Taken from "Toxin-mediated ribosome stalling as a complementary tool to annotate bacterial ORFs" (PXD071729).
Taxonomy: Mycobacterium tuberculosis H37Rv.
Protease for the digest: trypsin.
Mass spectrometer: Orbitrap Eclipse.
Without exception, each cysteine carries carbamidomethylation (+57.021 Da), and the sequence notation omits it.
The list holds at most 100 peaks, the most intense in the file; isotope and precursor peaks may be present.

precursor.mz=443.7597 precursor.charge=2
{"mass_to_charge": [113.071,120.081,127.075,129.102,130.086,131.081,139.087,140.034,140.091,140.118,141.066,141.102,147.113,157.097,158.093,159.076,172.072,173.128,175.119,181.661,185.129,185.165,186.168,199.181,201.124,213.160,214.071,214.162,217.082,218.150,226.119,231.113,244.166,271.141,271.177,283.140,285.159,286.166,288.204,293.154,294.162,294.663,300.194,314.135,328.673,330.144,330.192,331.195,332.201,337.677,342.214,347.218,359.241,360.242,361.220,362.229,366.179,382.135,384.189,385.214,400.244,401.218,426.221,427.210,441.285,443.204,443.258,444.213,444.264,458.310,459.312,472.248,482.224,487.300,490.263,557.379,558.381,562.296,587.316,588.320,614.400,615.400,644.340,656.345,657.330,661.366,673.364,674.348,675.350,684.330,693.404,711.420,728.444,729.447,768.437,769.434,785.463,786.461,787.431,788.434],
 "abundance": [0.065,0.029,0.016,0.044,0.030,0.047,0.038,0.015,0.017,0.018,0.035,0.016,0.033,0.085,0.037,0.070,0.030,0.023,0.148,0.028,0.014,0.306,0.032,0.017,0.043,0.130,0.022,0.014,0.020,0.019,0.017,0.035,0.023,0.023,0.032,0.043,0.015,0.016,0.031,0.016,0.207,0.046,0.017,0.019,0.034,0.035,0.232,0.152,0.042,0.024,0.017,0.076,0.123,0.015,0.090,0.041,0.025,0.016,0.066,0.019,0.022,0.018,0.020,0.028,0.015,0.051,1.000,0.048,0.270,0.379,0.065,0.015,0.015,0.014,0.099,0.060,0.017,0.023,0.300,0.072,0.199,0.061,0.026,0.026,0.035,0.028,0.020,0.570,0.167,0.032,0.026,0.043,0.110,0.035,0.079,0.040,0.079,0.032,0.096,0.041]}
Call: TGNGVVALR
Confidence: almost certain
Molecular formula: C37H67N13O12
Calculated monoisotopic mass: 885.5032 Da
Precursor error: +1.8 ppm
Share of listed intensity explained: 25%
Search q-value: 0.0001
Protein match: ESX-3 secretion-associated protein EspG3 (espG3, P9WJC7)
Protein positions: 118-126
Organism: Mycobacterium tuberculosis
Identified fragments:
175.119 y1
288.204 y2
359.241 y3
458.310 y4
557.379 y5
614.400 y6
728.444 y7
785.463 y8
159.076 b2
330.144 b4
158.093 y1-NH3
271.177 y2-NH3
342.214 y3-NH3
441.285 y4-NH3
711.420 y7-NH3
768.437 y8-NH3
141.066 b2-H2O
131.081 a2
271.141 internal NGV
360.242 y3 13C
459.312 y4 13C
558.381 y5 13C
615.400 y6 13C
729.447 y7 13C
769.434 y8-NH3 13C
786.461 y8 13C
Probable co-eluting peptide: VLSPESVR (2+, m/z 443.75): b2 213.160, b3 300.194, y3 361.220, y4 490.263, y5 587.316, y6 674.348, y7 787.431